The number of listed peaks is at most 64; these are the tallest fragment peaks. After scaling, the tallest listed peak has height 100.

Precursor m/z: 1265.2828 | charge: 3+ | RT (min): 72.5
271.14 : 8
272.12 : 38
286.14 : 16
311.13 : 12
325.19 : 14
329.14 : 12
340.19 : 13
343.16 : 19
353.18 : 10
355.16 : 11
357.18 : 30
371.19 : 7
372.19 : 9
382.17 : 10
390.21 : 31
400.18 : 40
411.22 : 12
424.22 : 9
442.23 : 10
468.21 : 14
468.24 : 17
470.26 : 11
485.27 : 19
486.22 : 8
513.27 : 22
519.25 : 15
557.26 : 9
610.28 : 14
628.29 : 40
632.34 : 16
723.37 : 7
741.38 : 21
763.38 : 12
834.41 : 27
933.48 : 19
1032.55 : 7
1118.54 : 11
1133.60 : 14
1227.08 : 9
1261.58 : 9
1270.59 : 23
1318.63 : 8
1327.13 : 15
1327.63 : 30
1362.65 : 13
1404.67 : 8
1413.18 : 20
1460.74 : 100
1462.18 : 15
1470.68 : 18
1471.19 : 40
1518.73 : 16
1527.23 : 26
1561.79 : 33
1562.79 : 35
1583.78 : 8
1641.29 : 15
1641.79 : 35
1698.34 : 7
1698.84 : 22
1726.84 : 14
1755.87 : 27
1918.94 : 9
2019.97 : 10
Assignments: {"y4": 390.21, "y5": 519.25, "y6": 632.34, "y7": 763.38, "y8": 834.41, "y9": 933.48, "y10": 1032.55, "y11": 1133.60, "y14": 1460.74, "y15": 1561.79, "y16": 1698.84, "y17": 1755.87, "y18": 1918.94, "y19": 2019.97, "y23 2+": 1227.08, "y24 2+": 1270.59, "y25 2+": 1327.13, "y26 2+": 1362.65, "y27 2+": 1413.18, "y28 2+": 1470.68, "y29 2+": 1527.23, "y30 2+": 1583.78, "y31 2+": 1641.29, "b3": 272.12, "b4": 343.16, "b5": 400.18, "b6": 513.27, "b7": 628.29, "b8": 741.38, "y24-H2O 2+": 1261.58, "y27-NH3 2+": 1404.67, "y28-NH3 2+": 1462.18, "b5-H2O": 382.17, "b7-H2O": 610.28, "b8-H2O": 723.37, "a5": 372.19, "a6": 485.27, "GID internal": 286.14, "AEAG internal": 329.14, "AGID internal": 357.18, "EAGI internal": 371.19, "y25 2+ isotope": 1327.63, "y28 2+ isotope": 1471.19, "y15 isotope": 1562.79, "y31 2+ isotope": 1641.79}
Best hit: AAEAGIDILDTAISSMSQTYGHTPTETVVAMLEGTGR (firm, 99%)
PTMs: none
Monoisotopic mass: 3792.8186 Da
Precursor error: +2.1 ppm
Share of listed intensity explained: 82%
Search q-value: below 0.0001
Taxon: Aliivibrio salmonicida
Precursor neutral mass: 3792.827 Da
Stretches of unproven order: A1-E3, S15-Q18, P24-E26, G34-R37

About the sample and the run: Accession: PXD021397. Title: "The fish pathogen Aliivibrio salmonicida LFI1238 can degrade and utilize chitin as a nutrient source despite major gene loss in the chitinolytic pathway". The sample originates from Aliivibrio salmonicida LFI1238. The study tests whether the fish pathogen Aliivibrio salmonicida LFI1238 can degrade and use chitin despite gene decay in its chitinolytic pathway. Proteomics was done on cultures grown on beta-chitin as the sole carbon source, split into supernatant, cell pellet and substrate-bound fractions, to detect the chitinase and lytic polysaccharide monooxygenases. Sample details: strain: LFI1238; medium: minimal medium with 1% beta-chitin as sole carbon source; time: mid-exponential phase. Enzymatic digestion was performed using trypsin. Fragmentation was carried out by HCD, with Q Exactive as the instrument.